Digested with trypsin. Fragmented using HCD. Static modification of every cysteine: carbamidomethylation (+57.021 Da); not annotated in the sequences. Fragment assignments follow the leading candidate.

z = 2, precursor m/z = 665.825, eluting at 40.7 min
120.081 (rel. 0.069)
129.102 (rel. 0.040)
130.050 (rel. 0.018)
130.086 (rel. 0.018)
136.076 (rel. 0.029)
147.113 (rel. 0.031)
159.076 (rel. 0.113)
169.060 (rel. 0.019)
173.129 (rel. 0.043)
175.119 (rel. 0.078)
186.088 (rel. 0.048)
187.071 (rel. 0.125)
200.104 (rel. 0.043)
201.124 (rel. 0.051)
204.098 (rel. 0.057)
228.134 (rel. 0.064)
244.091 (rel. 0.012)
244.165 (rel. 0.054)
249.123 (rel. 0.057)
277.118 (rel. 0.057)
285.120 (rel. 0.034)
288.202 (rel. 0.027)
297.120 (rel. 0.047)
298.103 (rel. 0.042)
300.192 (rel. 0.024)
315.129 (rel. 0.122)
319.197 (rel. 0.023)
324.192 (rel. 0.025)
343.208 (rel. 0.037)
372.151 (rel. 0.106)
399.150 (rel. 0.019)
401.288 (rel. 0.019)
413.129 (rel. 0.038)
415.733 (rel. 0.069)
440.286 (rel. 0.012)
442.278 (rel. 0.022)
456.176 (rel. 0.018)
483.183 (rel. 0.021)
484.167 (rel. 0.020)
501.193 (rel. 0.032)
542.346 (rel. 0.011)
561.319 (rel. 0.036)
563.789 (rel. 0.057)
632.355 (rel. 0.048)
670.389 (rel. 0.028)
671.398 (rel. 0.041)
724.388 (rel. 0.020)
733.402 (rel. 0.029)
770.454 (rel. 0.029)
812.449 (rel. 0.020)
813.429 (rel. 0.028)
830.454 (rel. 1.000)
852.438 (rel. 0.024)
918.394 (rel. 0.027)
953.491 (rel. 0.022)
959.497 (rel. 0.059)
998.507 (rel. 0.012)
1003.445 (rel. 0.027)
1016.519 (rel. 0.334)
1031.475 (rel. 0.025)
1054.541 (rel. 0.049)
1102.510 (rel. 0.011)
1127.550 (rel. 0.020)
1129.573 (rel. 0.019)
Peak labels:
830.454	y7
1016.519	y9
187.071	b2
315.129	b3
159.076	a2
372.151	b4
175.119	y1
415.733	y7++
959.497	y8
563.789	y10-H2O++
632.355	y5
186.088	int(QG)
297.120	b3-H2O
200.104	int(AQ)
298.103	b3-NH3
561.319	y4
501.193	b5
733.402	y6
813.429	y7-NH3
288.202	y2
483.183	b5-H2O
812.449	y7-H2O
1127.550	y10-NH3
484.167	b5-NH3
169.060	b2-H2O
401.288	y3
998.507	y9-H2O
Peptide call: DAQGEPTACLIR
ID confidence: 0.99
PTMs: only the fixed ones
Formula: C54H91N17O20S
Matched intensity: 68%
Cleavages seen: 10 of 11
Neutral mass: 1329.635 Da
Specificity: one end was not made by the enzyme
Order not fixed by the main ion series: D1-A2